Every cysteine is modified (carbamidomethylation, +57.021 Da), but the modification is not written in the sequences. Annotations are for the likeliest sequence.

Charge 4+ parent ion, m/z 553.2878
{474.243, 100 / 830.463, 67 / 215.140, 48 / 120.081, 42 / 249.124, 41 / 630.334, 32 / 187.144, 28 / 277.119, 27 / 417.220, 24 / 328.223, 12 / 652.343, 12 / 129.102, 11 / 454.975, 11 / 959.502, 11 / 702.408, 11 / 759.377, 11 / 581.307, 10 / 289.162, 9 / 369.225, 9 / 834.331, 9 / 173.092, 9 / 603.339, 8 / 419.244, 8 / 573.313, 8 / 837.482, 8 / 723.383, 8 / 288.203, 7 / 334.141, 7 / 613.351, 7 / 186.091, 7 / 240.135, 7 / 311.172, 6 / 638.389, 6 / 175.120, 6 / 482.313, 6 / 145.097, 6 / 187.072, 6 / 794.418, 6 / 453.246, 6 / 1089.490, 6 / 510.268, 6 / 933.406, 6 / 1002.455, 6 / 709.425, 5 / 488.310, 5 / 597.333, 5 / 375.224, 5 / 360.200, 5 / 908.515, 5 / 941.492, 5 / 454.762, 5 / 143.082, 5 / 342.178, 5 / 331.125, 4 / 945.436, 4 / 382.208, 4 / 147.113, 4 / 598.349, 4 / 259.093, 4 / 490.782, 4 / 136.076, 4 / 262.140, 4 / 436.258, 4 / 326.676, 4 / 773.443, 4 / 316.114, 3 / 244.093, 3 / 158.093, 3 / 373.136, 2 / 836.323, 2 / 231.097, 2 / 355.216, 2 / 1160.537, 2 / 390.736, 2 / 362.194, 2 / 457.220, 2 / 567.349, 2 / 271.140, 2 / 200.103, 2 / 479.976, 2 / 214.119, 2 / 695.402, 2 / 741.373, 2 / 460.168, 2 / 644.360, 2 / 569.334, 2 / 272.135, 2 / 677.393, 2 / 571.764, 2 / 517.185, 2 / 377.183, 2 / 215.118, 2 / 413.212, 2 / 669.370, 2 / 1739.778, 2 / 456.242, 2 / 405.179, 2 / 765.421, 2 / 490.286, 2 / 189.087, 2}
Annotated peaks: 175.120 is y1 +R, 289.162 is y3 +GG, 360.200 is y4 +A, 417.220 is y5 +G, 474.243 is y6 +G, 573.313 is y7 +V, 630.334 is y8 +G, 759.377 is y9 +E, 945.436 is y11 +GE, 1002.455 is y12 +G, 1089.490 is y13 +S, 1160.537 is y14 +A, 215.140 is b2 +TL, 328.223 is b3 +L, 567.349 is b6 +PAA, 638.389 is b7 +A, 709.425 is b8 +A, 837.482 is b10 +AG, 908.515 is b11 +A, 158.093 is y1-NH3, 272.135 is y3-NH3, 457.220 is y6-NH3, 741.373 is y9-H2O, 571.764 is y14-H2O(2+), 187.144 is a2, 200.103 is internal AAG, 214.119 is internal AAA, 240.135 is internal PAA, 244.093 is internal GGE, 271.140 is internal AAAG, 311.172 is internal PAAA, 316.114 is internal GEE, 331.125 is internal SGGE, 373.136 is internal GGEE, 382.208 is internal PAAAA, 453.246 is internal PAAAAA
Ranking:
- TLLPAAAAAGAAAASGGEEGVGGAGGR	confident, 99%
Modifications: none | Molecular formula: C91H152N30O34 | Precursor error: +6.0 ppm | Explained intensity: 45% | Bonds covered: 19 of 26 | Measured neutral mass: 2209.122 Da
Further peaks fit a co-eluting peptide: FEGAVDLLDK (2+, m/z 553.79): 147.113 is y1, 262.140 is y2, 277.119 is b2, 334.141 is b3, 375.224 is y3, 405.179 is b4, 488.310 is y4, 603.339 is y5, 702.408 is y6, 773.443 is y7, 830.463 is y8, 959.502 is y9

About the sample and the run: The specimen is from Homo sapiens. Fragmentation = HCD.